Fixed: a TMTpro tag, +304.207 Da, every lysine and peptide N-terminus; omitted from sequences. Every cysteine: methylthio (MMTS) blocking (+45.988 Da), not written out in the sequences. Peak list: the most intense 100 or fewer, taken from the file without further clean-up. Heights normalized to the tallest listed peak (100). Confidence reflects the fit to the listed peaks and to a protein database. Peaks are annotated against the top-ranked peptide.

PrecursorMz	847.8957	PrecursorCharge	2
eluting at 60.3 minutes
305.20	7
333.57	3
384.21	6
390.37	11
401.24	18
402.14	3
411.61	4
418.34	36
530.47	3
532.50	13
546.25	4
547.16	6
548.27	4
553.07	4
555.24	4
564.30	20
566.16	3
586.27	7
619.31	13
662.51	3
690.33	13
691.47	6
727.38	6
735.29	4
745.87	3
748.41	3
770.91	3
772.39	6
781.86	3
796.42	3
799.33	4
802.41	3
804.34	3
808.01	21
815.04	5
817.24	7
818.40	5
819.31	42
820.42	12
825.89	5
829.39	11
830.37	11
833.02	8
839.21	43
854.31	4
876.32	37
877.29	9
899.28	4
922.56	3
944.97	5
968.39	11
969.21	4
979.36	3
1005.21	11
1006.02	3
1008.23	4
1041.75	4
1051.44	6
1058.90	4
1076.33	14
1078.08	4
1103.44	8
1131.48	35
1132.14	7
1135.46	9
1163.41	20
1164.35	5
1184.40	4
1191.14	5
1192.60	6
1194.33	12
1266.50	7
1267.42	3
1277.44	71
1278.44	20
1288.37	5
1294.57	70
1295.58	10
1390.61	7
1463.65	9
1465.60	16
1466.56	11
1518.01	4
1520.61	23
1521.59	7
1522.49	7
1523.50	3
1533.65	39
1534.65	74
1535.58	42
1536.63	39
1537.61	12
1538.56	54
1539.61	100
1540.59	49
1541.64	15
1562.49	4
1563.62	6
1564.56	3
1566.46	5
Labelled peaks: y3-NH3 at 384.21; a1 at 390.37; y3 at 401.24; y3 iso1 at 402.14; b1 at 418.34; b2 at 532.50; y4-H2O at 546.25; y4-NH3 at 547.16; y4 at 564.30; b3 at 619.31; a4 at 662.51; b4 at 690.33; b4 iso1 at 691.47; y5 at 727.38; b5-NH3 at 802.41; b5 at 819.31; b5 iso1 at 820.42; prec-H2O++ at 839.21; y6 at 876.32; y6 iso1 at 877.29; b6 at 968.39; b6 iso1 at 969.21; y7 at 1005.21; y7 iso1 at 1006.02; y8 at 1076.33; a7 at 1103.44; b7 at 1131.48; y9 at 1163.41; y9 iso1 at 1164.35; a8 at 1266.50; y10 at 1277.44; y10 iso1 at 1278.44; b8 at 1294.57; b8 iso1 at 1295.58; b10 at 1520.61; b10 iso1 at 1521.59
Interpretation: LNSAECYYPER
Assignment confidence: 0.99
Modifications: only the fixed ones | Error: +0.2 ppm | Backbone bonds with an ion: 9 of 10 | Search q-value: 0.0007 | Protein's organism: Homo sapiens | Order not fixed by the main ion series: P9-E10

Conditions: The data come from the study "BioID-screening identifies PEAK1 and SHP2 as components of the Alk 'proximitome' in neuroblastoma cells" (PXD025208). The origin of the sample is Homo sapiens. Streptavidin pull-down of biotinylated proteins, on-bead LysC/trypsin digestion, TMTpro 16-plex labelling, high-pH reversed-phase fractionation into 5 fractions; nanoLC C18 on Orbitrap Fusion Lumos, SPS-MS3 reporter quantitation. The sample: strain: neuroblastoma cell line expressing inducible ALK-BirA*; material: cells; extract: streptavidin pull-down of biotinylated proteins. Proteolysis: trypsin. The instrument in this experiment was Orbitrap Fusion Lumos; ions were fragmented by CID. Fragment masses are of low resolution, good to about 0.5 m/z.